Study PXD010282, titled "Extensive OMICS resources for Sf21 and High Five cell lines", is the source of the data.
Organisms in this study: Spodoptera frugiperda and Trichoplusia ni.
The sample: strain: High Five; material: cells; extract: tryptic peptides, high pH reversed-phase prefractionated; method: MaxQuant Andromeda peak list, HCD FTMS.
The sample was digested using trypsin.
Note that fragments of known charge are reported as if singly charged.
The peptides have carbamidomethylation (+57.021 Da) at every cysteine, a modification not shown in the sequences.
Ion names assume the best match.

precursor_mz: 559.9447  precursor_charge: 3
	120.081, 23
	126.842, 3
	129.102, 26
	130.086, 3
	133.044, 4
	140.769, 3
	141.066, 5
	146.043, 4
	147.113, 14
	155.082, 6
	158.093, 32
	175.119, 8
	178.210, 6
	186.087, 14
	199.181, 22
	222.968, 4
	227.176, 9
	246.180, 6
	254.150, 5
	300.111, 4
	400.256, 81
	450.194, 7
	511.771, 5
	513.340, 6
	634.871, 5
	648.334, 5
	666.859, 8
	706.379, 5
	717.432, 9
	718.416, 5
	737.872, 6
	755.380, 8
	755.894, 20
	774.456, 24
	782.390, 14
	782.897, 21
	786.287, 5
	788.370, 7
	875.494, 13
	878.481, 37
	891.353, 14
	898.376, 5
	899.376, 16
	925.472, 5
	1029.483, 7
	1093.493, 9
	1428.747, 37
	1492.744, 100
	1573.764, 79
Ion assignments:
m/z 147.113: y1 +K
m/z 246.180: y2 +V
m/z 400.256: y4 +PG
m/z 513.340: y5 +L
m/z 717.432: y7 +GF
m/z 774.456: y8 +G
m/z 875.494: y9 +T
m/z 511.771: y10^2+ +M(ox)
m/z 666.859: y13^2+ +RPG
m/z 1492.744: y14 +C
m/z 782.390: y15^2+ +A
m/z 186.087: b2 +NA
m/z 129.102: y1-H2O
m/z 130.086: y1-NH3
m/z 1428.747: y14-CH4SO
m/z 737.872: y14-H2O^2+
m/z 158.093: a2
m/z 155.082: int PG
m/z 254.150: int PGV
m/z 120.081: immonium F
m/z 133.044: immonium C(cam)
m/z 782.897: y15^2+ isotope
Proposed sequence: NACRPGM(ox)TGGFLPGVK (99%)
Modifications: oxidation on M7
Matched intensity: 60%
Protein: RNA-splicing ligase RtcB homolog (LOC113508025, A0A7E5X325)